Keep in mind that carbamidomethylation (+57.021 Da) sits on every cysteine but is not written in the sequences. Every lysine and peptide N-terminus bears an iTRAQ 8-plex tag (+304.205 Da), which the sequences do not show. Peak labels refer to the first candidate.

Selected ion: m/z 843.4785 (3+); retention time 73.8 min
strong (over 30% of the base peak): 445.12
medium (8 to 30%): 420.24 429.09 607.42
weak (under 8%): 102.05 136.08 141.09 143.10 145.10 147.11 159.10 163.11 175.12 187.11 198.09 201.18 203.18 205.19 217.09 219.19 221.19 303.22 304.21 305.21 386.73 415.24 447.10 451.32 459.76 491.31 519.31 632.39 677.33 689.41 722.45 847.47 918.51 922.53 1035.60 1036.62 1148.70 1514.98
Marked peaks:
- 175.12: y1
- 607.42: y2
- 304.21: y2^2
- 722.45: y3
- 922.53: y5
- 1035.60: y6
- 1148.70: y7
- 420.24: b1
- 519.31: b2
- 632.39: b3
- 689.41: b4
- 847.47: b6
- 918.51: b7
- 491.31: a2
- 102.05: Imm-E
- 305.21: cleaved tag
- 1036.62: y6 iso1
Best match: DVLGTGAFSEVILAEDKR - high
Theoretical neutral mass: 2527.4107 Da
Mass error: +1.2 ppm
Share of listed intensity explained: 31%
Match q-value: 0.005

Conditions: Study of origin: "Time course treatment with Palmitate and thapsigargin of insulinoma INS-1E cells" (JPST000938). The sample comes from Rattus rattus. The sample: material: INS-1E insulinoma cells; strain: INS-1E. The digestion used trypsin. Spectra were recorded on LTQ Orbitrap Velos using HCD fragmentation.